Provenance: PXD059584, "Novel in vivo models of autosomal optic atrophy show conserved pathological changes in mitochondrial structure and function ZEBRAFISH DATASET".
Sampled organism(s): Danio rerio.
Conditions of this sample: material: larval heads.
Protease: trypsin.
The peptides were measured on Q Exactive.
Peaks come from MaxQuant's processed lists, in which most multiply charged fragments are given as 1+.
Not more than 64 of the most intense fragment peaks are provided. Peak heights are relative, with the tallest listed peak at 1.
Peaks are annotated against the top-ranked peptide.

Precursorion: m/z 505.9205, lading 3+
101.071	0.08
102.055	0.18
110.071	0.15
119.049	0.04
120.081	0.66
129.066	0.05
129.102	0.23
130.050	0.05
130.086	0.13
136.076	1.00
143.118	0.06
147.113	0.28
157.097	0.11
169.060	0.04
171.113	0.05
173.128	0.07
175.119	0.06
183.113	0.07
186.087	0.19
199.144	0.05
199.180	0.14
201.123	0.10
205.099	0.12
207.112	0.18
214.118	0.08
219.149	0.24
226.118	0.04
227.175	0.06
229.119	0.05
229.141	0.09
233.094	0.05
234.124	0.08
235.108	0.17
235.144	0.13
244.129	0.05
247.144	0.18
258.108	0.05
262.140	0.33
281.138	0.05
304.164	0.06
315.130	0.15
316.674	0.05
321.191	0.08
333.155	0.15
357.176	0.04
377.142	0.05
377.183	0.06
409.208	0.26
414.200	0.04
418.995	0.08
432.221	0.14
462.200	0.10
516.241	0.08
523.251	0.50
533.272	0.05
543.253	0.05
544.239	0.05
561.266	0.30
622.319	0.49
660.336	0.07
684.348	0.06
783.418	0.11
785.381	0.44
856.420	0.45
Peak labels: 147.113 = y1, 262.140 = y2, 409.208 = y3, 523.251 = y4, 622.319 = y5, 785.381 = y6, 856.420 = y7, 247.144 = b2, 304.164 = b3, 432.221 = b4, 561.266 = b5, 660.336 = b6, 129.102 = y1-H2O, 130.086 = y1-NH3, 244.129 = y2-H2O, 543.253 = b5-H2O, 544.239 = b5-NH3, 219.149 = a2, 533.272 = a5, 143.118 = VA-CO internal, 171.113 = VA internal, 186.087 = GQ internal, 201.123 = EV-CO internal, 205.099 = FG internal, 207.112 = AY-CO internal, 214.118 = VN internal, 229.119 = EV internal, 235.108 = AY internal, 258.108 = QE internal, 315.130 = GQE internal, 333.155 = FGQ internal, 357.176 = QEV internal, 377.183 = YVN internal, 414.200 = GQEV internal, 462.200 = FGQE internal, 101.071 = immonium Q, 102.055 = immonium E, 120.081 = immonium F, 136.076 = immonium Y
Peptide call: VFGQEVAYVNFDK - confident, 99%
PTMs: none
Elemental formula: C71H102N16O21
Calculated monoisotopic mass: 1514.7405 Da
Intensity explained: 81%
Backbone bonds with an ion: 11 of 12
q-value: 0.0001
Measured neutral mass: 1514.740 Da
Stretches of unproven order: V1-F2